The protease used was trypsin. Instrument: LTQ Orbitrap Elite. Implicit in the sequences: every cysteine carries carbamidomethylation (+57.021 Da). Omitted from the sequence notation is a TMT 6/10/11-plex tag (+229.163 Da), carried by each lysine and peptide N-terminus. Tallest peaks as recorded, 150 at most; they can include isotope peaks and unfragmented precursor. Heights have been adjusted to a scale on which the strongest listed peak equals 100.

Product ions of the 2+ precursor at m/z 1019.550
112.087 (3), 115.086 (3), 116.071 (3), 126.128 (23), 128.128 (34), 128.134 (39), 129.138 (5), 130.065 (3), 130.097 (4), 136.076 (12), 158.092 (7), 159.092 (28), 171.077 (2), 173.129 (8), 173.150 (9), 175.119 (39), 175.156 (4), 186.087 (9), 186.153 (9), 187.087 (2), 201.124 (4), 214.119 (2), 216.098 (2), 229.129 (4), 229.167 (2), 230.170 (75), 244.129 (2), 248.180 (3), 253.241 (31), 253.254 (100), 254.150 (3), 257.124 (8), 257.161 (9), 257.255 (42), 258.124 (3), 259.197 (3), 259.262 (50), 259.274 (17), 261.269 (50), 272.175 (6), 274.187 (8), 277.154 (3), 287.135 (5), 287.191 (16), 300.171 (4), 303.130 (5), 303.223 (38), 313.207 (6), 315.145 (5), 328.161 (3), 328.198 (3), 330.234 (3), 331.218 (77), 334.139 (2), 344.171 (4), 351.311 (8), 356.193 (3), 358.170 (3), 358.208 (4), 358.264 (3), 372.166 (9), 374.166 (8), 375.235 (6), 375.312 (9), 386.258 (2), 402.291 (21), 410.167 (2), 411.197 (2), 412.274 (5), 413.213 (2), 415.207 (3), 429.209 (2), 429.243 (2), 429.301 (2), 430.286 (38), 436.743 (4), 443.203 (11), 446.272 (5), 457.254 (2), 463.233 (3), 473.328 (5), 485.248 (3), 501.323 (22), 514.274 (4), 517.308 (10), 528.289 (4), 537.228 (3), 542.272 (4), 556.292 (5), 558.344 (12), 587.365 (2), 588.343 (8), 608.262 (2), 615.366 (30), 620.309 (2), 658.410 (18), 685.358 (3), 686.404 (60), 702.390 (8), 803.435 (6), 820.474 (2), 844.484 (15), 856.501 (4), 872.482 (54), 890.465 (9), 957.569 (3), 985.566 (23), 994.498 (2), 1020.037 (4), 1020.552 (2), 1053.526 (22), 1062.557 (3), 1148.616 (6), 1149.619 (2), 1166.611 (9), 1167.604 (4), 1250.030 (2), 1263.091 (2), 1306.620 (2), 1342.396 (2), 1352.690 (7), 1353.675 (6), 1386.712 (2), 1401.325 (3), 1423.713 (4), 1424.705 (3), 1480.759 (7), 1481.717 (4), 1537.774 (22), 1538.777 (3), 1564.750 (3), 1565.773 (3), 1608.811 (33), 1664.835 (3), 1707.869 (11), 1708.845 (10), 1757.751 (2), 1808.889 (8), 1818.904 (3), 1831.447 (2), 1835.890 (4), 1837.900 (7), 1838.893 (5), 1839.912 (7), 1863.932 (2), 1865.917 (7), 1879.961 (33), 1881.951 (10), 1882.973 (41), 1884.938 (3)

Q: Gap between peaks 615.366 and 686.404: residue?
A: The spacing comes out at 71.038. That corresponds to alanine (A), residue mass 71.037.

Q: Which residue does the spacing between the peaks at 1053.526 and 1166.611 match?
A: Delta = 113.085; match: leucine or isoleucine (L/I) (residue mass 113.084).

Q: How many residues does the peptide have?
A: 18 residues in total.

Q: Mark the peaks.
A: 175.12 [y1 +R], 274.19 [y2 +V], 375.24 [y3 +T], 446.27 [y4 +A], 517.31 [y5 +A], 588.34 [y6 +A], 702.39 [y7 +N], 803.44 [y8 +T], 890.47 [y9 +S], 1053.53 [y10 +Y], 1166.61 [y11 +I], 1352.69 [y12 +W], 1480.76 [y14 +GA], 1537.77 [y15 +G], 1608.81 [y16 +A], 1707.87 [y17 +V], 331.22 [b1 +T], 430.29 [b2 +V], 501.32 [b3 +A], 558.34 [b4 +G], 615.37 [b5 +G], 686.40 [b6 +A], 872.48 [b7 +W], 985.57 [b8 +I], 158.09 [y1-NH3], 257.16 [y2-NH3], 358.21 [y3-NH3], 429.24 [y4-NH3], 685.36 [y7-NH3], 412.27 [b2-H2O], 303.22 [a1], 402.29 [a2], 473.33 [a3], 658.41 [a6], 844.48 [a7], 957.57 [a8], 173.13 [int TV-CO], 186.09 [int NA], 201.12 [int TV], 214.12 [int AAA], 216.10 [int TN], 244.13 [int AAT], 257.12 [int NAA], 258.12 [int AW], 272.18 [int WI-CO], 277.15 [int IY], 287.14 [int TNA], 300.17 [int WI], 303.13 [int STN], 315.15 [int GAW], 328.16 [int NAAA], 358.17 [int TNAA], 372.17 [int GGAW], 374.17 [int STNA], 463.23 [int WIY], 112.09 [imm R-NH3], 136.08 [imm Y], 159.09 [imm W], 230.17 [whole tag], 126.13 [reporter], 128.13 [reporter], 128.13 [reporter], 129.14 [reporter], 1167.60 [y11 iso1], 1538.78 [y15 iso1]

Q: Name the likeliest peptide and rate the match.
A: TVAGGAWIYSTNAAATVR, secure

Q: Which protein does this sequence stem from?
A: Large subunit ribosomal protein L37Ae (MGAL_10B028902, A0A8B6EP29), residues 63 to 80.

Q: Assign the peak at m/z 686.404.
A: mz=686.404; ion=b6; description=the first 6 residues (TVAGGA), charge 1+

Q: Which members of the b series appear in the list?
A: b1, b2, b3, b4, b5, b6, b7 and b8.